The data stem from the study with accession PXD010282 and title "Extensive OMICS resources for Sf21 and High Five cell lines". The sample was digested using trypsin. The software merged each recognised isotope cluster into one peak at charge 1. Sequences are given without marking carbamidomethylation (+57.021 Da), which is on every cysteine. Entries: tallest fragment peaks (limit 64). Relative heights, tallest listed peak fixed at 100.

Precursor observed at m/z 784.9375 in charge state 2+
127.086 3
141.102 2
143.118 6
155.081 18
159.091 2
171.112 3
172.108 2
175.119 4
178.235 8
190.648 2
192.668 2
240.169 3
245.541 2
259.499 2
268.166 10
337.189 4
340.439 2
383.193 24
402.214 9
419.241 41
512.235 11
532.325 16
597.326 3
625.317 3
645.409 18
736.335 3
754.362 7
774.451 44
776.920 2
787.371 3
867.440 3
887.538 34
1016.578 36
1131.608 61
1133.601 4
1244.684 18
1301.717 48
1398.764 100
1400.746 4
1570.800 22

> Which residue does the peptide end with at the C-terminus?
It is arginine (R).

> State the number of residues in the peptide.
14 residues long.

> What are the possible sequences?
VAPGLN[Deamidated]ELEIIPFR 99%

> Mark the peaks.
{"y1 +R": 175.119, "y3 +PF": 419.241, "y4 +I": 532.325, "y5 +I": 645.409, "y6 +E": 774.451, "y7 +L": 887.538, "y8 +E": 1016.578, "y9 +N[Deamidated]": 1131.608, "y10 +L": 1244.684, "y11 +G": 1301.717, "y12 +P": 1398.764, "b2 +VA": 171.112, "b3 +P": 268.166, "y3-NH3": 402.214, "b11-NH3": 1133.601, "a2": 143.118, "a3": 240.169, "int PG-CO": 127.086, "int PG": 155.081, "int PGLN[Deamidated]": 383.193, "int PGLN[Deamidated]E": 512.235, "int PGLN[Deamidated]EL": 625.317}

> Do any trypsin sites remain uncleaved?
No missed sites.

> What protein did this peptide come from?
Bifunctional 3'-phosphoadenosine 5'-phosphosulfate synthase isoform X1 (LOC113502400, A0A7E5WGC3, Trichoplusia ni), residues 560 to 573.

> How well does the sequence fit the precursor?
Referenced to the computed m/z of 784.9378, the error is -0.3 ppm.

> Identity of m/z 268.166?
m/z 268.166 is b3: the first 3 residues (VAP), charge 1+.